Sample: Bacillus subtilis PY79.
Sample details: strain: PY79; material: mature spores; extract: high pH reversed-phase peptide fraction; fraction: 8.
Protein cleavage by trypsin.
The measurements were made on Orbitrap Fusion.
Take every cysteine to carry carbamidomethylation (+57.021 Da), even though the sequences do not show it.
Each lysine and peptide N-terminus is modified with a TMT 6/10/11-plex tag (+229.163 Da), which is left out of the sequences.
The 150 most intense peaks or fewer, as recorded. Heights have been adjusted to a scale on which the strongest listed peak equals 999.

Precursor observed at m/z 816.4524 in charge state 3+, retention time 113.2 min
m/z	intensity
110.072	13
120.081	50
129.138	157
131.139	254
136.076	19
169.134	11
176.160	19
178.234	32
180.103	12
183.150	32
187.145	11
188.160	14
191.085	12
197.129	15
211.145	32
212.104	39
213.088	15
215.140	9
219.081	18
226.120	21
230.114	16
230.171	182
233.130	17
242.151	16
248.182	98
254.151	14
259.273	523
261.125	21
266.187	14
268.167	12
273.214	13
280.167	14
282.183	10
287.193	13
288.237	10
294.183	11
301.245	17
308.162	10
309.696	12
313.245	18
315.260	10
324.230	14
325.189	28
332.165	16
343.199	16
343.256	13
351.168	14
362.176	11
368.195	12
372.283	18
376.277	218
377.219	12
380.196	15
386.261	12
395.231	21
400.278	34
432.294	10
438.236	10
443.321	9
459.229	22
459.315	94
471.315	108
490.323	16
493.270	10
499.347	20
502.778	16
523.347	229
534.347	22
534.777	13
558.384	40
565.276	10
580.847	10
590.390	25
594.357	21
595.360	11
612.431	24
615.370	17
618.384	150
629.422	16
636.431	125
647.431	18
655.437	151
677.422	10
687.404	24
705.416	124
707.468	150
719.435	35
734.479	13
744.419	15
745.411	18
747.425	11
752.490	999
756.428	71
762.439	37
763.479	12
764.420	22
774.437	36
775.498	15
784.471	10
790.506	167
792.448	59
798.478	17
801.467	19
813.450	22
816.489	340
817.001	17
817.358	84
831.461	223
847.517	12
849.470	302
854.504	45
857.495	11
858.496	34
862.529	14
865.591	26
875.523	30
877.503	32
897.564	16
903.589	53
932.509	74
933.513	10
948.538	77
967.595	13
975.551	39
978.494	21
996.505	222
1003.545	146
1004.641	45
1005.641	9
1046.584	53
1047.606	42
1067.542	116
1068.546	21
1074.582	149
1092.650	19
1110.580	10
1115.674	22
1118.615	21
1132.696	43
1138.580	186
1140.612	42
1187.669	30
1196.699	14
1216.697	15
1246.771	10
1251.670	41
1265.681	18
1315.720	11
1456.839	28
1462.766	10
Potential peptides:
#1 GLAFSSGM[Oxidation]AAIQTIM[Oxidation]ALFK - 99%
Modifications: oxidation on M8 and oxidation on M15
Chemical formula: C105[13C]8H185N23[15N]2O30S2
Monoisotopic mass: 2446.3370 Da
Cleavages seen: 17 of 18
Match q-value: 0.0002
Source protein: Cystathionine gamma-synthase/O-acetylhomoserine (thiol)-lyase (metI, O31631)
Location: 70-88
Measured neutral mass: 2446.335 Da
Order taken from the database: Q12-T13
Peak annotations: 120.081 imm F, 129.138 reporter ion, 131.139 reporter ion, 230.171 whole tag, 287.193 b1, 325.189 IQT-H2O internal, 332.165 IM[Oxidation]A internal, 343.199 IQT internal, 362.176 TIM[Oxidation] internal, 372.283 a2, 376.277 y1, 400.278 b2, 443.321 a3, 471.315 b3, 523.347 y2, 590.390 a4, 618.384 b4, 636.431 y3, 677.422 a5, 687.404 b5-H2O, 705.416 b5, 707.468 y4, 774.437 b6-H2O, 790.506 y5-CH4SO, 792.448 b6, 831.461 b7-H2O, 849.470 b7, 854.504 y5, 903.589 y6-CH4SO, 932.509 b8-CH4SO, 933.513 b8-CH4SO 13C, 967.595 y6, 978.494 b8-H2O, 996.505 b8, 1003.545 b9-CH4SO, 1004.641 y7-CH4SO, 1005.641 y7-CH4SO 13C, 1067.542 b9, 1068.546 b9 13C, 1074.582 b10-CH4SO, 1110.580 a10, 1132.696 y8-CH4SO, 1138.580 b10, 1187.669 b11-CH4SO, 1196.699 y8, 1251.670 b11, 1315.720 b12-CH4SO, 1462.766 b13-H2O